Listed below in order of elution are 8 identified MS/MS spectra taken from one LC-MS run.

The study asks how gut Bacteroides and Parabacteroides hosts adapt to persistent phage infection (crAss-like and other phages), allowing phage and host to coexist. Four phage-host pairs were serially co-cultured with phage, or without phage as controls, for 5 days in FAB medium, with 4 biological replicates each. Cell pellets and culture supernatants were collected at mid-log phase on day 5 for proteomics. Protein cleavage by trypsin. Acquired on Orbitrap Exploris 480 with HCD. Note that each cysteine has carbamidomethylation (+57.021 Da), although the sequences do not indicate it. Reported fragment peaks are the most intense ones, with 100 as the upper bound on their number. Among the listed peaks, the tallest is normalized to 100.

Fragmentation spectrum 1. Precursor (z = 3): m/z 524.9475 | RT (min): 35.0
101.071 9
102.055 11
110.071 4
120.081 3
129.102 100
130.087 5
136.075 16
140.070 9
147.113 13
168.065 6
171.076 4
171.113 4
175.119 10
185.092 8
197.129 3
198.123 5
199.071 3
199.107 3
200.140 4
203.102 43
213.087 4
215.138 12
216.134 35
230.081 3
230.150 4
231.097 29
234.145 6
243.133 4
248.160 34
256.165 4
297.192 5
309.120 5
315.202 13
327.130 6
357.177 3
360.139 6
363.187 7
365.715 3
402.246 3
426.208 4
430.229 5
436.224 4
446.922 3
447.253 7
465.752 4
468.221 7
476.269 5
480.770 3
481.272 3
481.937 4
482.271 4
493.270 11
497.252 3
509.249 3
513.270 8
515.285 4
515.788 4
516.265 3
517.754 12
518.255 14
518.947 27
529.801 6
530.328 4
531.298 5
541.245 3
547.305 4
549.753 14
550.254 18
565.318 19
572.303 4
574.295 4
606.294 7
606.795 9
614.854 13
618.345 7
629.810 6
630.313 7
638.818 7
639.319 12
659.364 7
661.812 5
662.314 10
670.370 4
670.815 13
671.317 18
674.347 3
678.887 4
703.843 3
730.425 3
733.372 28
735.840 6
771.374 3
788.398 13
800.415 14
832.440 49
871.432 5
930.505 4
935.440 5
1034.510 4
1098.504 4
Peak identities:
518.947  p-H2O+++
565.318  y10++
614.854  y11++
102.055  a1
175.119  y1
101.071  imm Q
327.130  b3-H2O
529.801  y9++
430.229  y7++
482.271  y13+++ isotope
481.937  y13+++
678.887  y12++
930.505  y8
670.370  y12-NH3++
465.752  y8++
730.425  y6
365.715  y6++
199.071  b2-H2O
402.246  y3
Suggested sequence: ESQVAKAEAEKNIR
Posterior probability: 90%
Theoretical neutral mass: 1571.8267 Da
Error: -3.8 ppm
Share of listed intensity explained: 15%
Bond coverage: 10 of 13
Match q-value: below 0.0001
Likely interfering peptide: SKVDAAIDTK, charge 2, m/z 524.29; its peaks: y1 147.113, b2 216.134, y2 248.160, b3 315.202, y3 363.187, y4 476.269, y5 547.305, b6 572.303, y6 618.345, y7 733.372, b8 800.415, y8 832.440

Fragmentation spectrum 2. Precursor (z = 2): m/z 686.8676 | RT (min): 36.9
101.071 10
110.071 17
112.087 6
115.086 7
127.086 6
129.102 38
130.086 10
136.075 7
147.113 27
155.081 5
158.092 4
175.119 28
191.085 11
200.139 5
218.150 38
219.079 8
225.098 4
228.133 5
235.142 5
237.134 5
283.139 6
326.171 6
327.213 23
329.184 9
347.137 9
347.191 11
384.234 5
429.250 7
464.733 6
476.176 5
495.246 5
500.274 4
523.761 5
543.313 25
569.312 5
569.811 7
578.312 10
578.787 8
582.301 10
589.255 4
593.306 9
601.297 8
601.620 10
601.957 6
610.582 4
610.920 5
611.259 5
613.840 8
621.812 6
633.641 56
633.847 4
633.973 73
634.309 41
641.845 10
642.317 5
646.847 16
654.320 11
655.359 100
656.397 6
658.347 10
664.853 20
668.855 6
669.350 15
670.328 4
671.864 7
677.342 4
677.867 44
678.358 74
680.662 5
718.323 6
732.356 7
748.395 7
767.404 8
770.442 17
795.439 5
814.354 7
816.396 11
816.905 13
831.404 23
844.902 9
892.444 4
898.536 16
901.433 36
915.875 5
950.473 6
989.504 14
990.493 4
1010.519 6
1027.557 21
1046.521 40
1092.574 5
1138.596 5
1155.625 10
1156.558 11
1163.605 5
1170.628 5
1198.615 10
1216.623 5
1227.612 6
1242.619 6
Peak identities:
678.358  p-NH3++
677.867  p-H2O++
1046.521  y12
175.119  y1
327.213  b3
989.504  y11
1198.615  b14
329.184  int LGGT
593.306  y13-NH3++
748.395  y8
621.812  y14-NH3++
1010.519  b12
1242.619  y14-NH3
112.087  imm R-NH3
795.439  b9
228.133  int GLG
495.246  y11++
523.761  y12++
384.234  b4
158.092  y1-NH3
892.444  y10
Suggested sequence: IGRGPGSGLGGTSTR
Posterior probability: 99%
Theoretical neutral mass: 1371.7219 Da
Error: -0.9 ppm
Share of listed intensity explained: 24%
Bond coverage: 7 of 14
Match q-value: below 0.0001

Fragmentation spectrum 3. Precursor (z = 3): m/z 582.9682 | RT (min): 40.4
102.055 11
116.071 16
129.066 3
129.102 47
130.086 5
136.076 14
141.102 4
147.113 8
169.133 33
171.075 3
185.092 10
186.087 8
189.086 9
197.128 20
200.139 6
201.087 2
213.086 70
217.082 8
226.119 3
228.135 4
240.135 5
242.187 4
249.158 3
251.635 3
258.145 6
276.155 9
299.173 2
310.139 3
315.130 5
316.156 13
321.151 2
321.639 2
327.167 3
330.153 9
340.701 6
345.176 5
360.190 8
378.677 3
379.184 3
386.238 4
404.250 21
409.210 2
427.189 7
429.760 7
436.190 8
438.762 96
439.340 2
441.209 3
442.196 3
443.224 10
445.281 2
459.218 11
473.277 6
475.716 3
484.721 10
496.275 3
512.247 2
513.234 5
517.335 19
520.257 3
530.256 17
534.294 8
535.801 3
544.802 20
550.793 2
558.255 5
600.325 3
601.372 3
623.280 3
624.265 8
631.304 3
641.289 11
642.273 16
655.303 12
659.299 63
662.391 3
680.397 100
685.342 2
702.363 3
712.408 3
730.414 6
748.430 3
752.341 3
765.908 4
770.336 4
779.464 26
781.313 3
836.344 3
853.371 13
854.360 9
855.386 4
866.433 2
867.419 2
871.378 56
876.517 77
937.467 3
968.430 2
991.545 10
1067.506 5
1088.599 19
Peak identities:
680.397  y5
438.762  y7++
876.517  y7
213.086  int PD
659.299  b6
871.378  b8
129.102  y1-H2O
169.133  int PV-CO
779.464  y6
404.250  y3
544.802  y9++
197.128  int PV
517.335  y4
1088.599  y9
530.256  b5
642.273  b6-NH3
136.076  imm Y
853.371  b8-H2O
102.055  imm E
641.289  b6-H2O
459.218  b4
443.224  int KNAE
484.721  b9++
185.092  int PD-CO
991.545  y8
189.086  a2
276.155  y2
330.153  b6++
186.087  int NA
147.113  y1
534.294  int YIKE
360.190  int PVY
436.190  b8++
217.082  b2
429.760  y7-H2O++
427.189  b8-H2O++
730.414  int PVYIKE
258.145  y2-H2O
340.701  y5++
473.277  int PVYI
1067.506  b10
315.130  int NAE
130.086  y1-NH3
345.176  b3
513.234  b5-NH3
765.908  y13++
242.187  int IK
386.238  y3-H2O
631.304  a6
535.801  y9-H2O++
327.167  b3-H2O
475.716  b9-H2O++
662.391  y5-H2O
601.372  int PVYIK
378.677  b7++
496.275  y8++
442.196  b4-NH3
310.139  int PDP
441.209  b4-H2O
409.210  int PDPV
201.087  int AE
512.247  b5-H2O
968.430  b9
321.639  b6-NH3++
321.151  b6-H2O++
Suggested sequence: TDKNAEPDPVYIKEK
Posterior probability: 99%
Theoretical neutral mass: 1745.8836 Da
Error: -0.5 ppm
Share of listed intensity explained: 87%
Bond coverage: 13 of 14
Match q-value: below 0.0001

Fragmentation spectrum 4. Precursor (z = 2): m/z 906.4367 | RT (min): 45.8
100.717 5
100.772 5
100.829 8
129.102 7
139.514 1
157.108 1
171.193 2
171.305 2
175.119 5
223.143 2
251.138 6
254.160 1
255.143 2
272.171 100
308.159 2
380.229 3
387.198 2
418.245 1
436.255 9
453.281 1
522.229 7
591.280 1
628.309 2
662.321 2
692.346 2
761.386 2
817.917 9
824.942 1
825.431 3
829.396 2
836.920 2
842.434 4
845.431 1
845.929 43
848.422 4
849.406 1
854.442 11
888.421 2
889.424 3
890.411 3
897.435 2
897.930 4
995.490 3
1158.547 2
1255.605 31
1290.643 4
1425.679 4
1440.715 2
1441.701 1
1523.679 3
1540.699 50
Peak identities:
272.171  y2
1540.699  b14
522.229  b4
175.119  y1
1290.643  y12
1425.679  b13
897.930  p-NH3++
1523.679  b14-NH3
387.198  y3
255.143  y2-NH3
897.435  p-H2O++
254.160  y2-H2O
157.108  y1-H2O
Suggested sequence: RSYDVAPHALAEDDPR
Posterior probability: 90%
Theoretical neutral mass: 1810.8598 Da
Error: -0.5 ppm
Share of listed intensity explained: 49%
Bond coverage: 4 of 15
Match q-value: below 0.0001

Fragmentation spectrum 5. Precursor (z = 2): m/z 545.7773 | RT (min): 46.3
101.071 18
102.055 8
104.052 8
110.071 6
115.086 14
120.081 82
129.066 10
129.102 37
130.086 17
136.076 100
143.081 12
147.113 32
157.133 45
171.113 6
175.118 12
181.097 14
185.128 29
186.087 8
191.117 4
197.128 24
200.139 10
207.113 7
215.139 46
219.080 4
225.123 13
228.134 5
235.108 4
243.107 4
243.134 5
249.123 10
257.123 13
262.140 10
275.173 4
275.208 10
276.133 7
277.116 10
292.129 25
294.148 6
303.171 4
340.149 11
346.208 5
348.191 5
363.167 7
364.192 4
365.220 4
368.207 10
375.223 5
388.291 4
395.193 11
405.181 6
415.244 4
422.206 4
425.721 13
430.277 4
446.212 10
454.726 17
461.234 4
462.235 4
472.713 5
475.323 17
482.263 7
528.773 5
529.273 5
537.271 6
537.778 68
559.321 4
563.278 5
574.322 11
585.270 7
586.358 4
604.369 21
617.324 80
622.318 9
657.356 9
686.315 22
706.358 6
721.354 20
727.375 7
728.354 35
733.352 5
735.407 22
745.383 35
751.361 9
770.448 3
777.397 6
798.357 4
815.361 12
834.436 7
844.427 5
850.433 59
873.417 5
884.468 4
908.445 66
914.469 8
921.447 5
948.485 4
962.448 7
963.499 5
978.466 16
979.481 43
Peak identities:
129.102  y1-H2O
147.113  y1
721.354  y7
130.086  y1-NH3
115.086  a2
257.123  b3
143.081  b2
574.322  y6
200.139  y2-H2O
657.356  y7-CH4SO
104.052  imm M
834.436  y8
537.271  p-NH3++
346.208  y4
873.417  b9
461.234  y5
948.485  y9
275.173  y3
Suggested sequence: AANIM(+15.99)LDAGAK
Posterior probability: 90%
Theoretical neutral mass: 1089.5488 Da
Error: -8.1 ppm
Share of listed intensity explained: 15%
Bond coverage: 9 of 10
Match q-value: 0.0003
Likely interfering peptide: GAFETYQM(+15.99)K, charge 2, m/z 545.74; its peaks: b2 129.066, b3 276.133, y2 294.148, y3 422.206, y4 585.270, y5 686.315, y6 815.361

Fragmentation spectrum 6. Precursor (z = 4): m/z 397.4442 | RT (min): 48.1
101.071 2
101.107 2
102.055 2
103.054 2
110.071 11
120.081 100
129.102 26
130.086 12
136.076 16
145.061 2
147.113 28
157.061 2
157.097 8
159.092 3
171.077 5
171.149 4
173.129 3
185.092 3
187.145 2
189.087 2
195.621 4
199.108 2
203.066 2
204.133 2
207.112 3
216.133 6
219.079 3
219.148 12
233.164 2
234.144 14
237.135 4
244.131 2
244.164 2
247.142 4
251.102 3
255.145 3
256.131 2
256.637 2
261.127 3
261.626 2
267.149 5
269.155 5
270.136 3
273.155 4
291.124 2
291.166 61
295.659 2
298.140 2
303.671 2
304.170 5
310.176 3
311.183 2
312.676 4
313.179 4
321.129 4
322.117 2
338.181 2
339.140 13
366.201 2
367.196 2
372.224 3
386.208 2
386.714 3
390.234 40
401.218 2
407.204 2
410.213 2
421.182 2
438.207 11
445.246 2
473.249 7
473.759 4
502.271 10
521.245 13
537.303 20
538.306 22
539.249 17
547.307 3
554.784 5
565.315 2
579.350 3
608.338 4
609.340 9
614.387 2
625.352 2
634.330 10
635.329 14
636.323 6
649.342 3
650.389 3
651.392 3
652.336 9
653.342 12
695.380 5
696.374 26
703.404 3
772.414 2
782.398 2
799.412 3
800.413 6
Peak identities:
120.081  imm F
147.113  y1
129.102  y1-H2O
136.076  imm Y
130.086  y1-NH3
110.071  imm H
473.249  y8++
636.323  y10++
554.784  y9++
547.307  y4-H2O
173.129  a2
565.315  y4
298.140  b3-H2O
101.107  imm K
401.218  y6++
Suggested sequence: LSDYYGSHVFDRK
Posterior probability: 98%
Theoretical neutral mass: 1585.7525 Da
Error: -3.0 ppm
Share of listed intensity explained: 30%
Bond coverage: 6 of 12
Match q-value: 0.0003
Likely interfering peptide: SNHVTLFVGSK, charge 3, m/z 396.88; its peaks: y2 234.144, y3 291.166, b3 339.140, y4 390.234, y5 537.303, y6 650.389, b7 799.412

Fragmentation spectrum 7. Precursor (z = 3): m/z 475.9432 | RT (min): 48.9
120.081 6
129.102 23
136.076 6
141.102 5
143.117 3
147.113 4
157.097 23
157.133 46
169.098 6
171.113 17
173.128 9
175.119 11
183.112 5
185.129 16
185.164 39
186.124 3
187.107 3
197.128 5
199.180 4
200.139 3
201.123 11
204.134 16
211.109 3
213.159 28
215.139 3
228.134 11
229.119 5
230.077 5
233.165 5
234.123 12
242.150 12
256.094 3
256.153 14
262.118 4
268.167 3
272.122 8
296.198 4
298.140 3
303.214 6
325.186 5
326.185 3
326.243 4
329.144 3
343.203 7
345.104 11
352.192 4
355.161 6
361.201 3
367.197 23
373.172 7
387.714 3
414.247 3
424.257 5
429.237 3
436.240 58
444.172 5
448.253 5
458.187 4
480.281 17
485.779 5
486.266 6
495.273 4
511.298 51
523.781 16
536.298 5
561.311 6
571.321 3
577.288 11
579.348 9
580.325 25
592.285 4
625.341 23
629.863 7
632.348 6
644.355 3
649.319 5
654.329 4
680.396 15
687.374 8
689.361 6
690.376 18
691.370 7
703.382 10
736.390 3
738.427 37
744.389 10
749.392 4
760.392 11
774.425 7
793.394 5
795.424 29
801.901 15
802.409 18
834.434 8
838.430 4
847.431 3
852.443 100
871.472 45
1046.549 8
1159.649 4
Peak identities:
436.240  y9++
871.472  y9
171.113  b2
242.150  b3
175.119  y1
703.382  y7
774.425  y8
632.348  y6
561.311  y5
303.214  y2
536.298  y11++
485.779  y10++
352.192  y7++
143.117  a2
387.714  y8++
Suggested sequence: LGALTVPAAAGNSKR
Posterior probability: 99%
Theoretical neutral mass: 1424.8100 Da
Error: -1.5 ppm
Share of listed intensity explained: 17%
Bond coverage: 11 of 14
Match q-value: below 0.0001
Likely interfering peptide: VGDTVLYGK, charge 2, m/z 476.26; its peaks: y1 147.113, b2 157.097, y2 204.134, b3 272.122, y3 367.197, b4 373.172, y4 480.281, y5 579.348, y6 680.396, y7 795.424, y8 852.443

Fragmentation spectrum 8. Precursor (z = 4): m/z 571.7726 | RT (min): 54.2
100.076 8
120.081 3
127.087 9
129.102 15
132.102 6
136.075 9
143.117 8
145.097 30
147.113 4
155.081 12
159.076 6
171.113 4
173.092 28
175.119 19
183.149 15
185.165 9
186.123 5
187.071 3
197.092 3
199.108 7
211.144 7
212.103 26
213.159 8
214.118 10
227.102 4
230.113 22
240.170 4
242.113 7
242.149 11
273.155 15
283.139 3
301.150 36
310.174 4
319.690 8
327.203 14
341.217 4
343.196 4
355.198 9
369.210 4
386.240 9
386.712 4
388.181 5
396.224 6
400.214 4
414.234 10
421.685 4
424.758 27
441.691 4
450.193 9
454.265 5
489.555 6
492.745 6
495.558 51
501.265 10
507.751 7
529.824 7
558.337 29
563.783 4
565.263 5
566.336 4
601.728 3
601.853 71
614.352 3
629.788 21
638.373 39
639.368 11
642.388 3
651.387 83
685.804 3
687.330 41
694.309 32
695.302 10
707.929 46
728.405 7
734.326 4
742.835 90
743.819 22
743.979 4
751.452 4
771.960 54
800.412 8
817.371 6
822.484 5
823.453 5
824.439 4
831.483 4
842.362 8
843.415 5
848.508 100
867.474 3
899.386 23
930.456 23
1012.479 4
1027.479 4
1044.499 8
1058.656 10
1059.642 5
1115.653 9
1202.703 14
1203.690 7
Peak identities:
742.835  y11++
495.558  y11+++
687.330  b7
694.309  y10++
629.788  y9++
175.119  y1
273.155  int KGS
386.240  int IKGS
136.075  imm Y
800.412  b8
507.751  y7++
159.076  a2
565.263  y8++
388.181  int KGSD
734.326  y11-NH3++
400.214  y3-NH3
187.071  b2
Suggested sequence: GEIKGSDIPEEDRDYYLER
Posterior probability: 90%
Theoretical neutral mass: 2283.0655 Da
Error: -1.8 ppm
Share of listed intensity explained: 23%
Bond coverage: 8 of 18
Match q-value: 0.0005
Likely interfering peptide: ATGAIVSGPIPLPTHKR, charge 3, m/z 572.33; its peaks: b2 173.092, b3 230.113, b4 301.150, b5 414.234, y5 638.373, y6 751.452, y7 848.508, y11 1202.703